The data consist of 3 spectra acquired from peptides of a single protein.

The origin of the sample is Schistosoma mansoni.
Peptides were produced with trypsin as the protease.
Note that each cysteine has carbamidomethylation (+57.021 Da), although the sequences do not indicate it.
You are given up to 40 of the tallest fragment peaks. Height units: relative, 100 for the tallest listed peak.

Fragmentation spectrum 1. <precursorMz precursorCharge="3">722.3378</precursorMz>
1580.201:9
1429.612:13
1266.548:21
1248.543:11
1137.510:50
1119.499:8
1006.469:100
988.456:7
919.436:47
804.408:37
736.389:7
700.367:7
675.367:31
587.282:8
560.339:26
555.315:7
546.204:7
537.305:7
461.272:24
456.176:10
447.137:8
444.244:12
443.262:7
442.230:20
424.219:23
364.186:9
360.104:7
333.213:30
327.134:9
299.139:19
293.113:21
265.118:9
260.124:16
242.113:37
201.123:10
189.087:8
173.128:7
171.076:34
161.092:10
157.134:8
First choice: STAISLYYEMSDEDVQSVK (high)
Fragment matches:
- 1006.47: y9
- 1137.51: y10
- 919.44: y8
- 804.41: y7
- 242.11: b3-H2O
- 171.08: b2-H2O
- 675.37: y6
- 333.21: y3
- 560.34: y5
- 461.27: y4
- 1266.55: y11
- 293.11: int(YE)
- 442.23: b5-H2O
- 299.14: int(YY-CO)
- 260.12: b3
- 1429.61: y12
- 444.24: y4-NH3
- 1248.54: y11-H2O
- 201.12: int(IS)
- 456.18: int(YYE)
- 161.09: a2
- 265.12: int(YE-CO)
- 364.19: int(SLY)
- 327.13: int(YY)
- 189.09: b2
- 447.14: int(SDED)
- 1119.50: y10-H2O
- 555.32: b6-H2O
- 173.13: int(IS-CO)
- 360.10: int(DED)
- 443.26: y4-H2O
- 988.46: y9-H2O
- 736.39: b7

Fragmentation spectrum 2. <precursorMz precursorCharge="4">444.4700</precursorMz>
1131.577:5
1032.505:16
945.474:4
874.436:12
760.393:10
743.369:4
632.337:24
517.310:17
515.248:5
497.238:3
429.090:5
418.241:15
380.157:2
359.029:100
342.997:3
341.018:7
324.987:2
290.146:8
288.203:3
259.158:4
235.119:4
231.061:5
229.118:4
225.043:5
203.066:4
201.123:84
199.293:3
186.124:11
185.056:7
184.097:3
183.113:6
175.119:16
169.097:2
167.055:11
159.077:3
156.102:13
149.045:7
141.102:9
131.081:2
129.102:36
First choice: DIDDGKVSANQDVKDR (high)
Fragment matches:
- 201.12: a2
- 632.34: y5
- 517.31: y4
- 175.12: y1
- 1032.51: y9
- 418.24: y3
- 874.44: y7
- 186.12: int(GK)
- 760.39: y6
- 290.15: y2
- 231.06: int(DD)
- 1131.58: y10
- 945.47: y8
- 229.12: b2
- 259.16: y4 2+
- 203.07: int(DD-CO)
- 159.08: int(SA)
- 131.08: int(SA-CO)

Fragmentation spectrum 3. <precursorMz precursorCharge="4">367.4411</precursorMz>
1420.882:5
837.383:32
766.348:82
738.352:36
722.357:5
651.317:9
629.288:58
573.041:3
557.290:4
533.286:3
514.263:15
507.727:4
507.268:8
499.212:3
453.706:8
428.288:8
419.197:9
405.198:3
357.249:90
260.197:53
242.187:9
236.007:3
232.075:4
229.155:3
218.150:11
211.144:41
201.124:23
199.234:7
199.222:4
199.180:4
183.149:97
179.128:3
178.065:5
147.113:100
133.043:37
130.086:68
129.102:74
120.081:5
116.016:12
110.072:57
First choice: DLREDHACIPLK (high)
Fragment matches:
- 147.11: y1
- 183.15: int(IP-CO)
- 357.25: y3
- 766.35: b6
- 129.10: y1-H2O
- 130.09: y1-NH3
- 629.29: b5
- 110.07: H immonium
- 260.20: y2
- 211.14: int(IP)
- 133.04: C(cam) immonium
- 738.35: a6
- 837.38: b7
- 201.12: a2
- 514.26: b4
- 242.19: y2-H2O
- 419.20: b7 2+
- 232.08: int(AC)
- 179.13: y3 2+
- 499.21: b8 2+

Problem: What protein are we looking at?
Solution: Tr-type G domain-containing protein (A0A5K4F8X9).

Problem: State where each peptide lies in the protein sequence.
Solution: STAISLYYEMSDEDVQSVK (72-90), DLREDHACIPLK (552-563), DIDDGKVSANQDVKDR (608-623).

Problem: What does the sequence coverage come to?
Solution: 47 of 850 residues, which is 6%.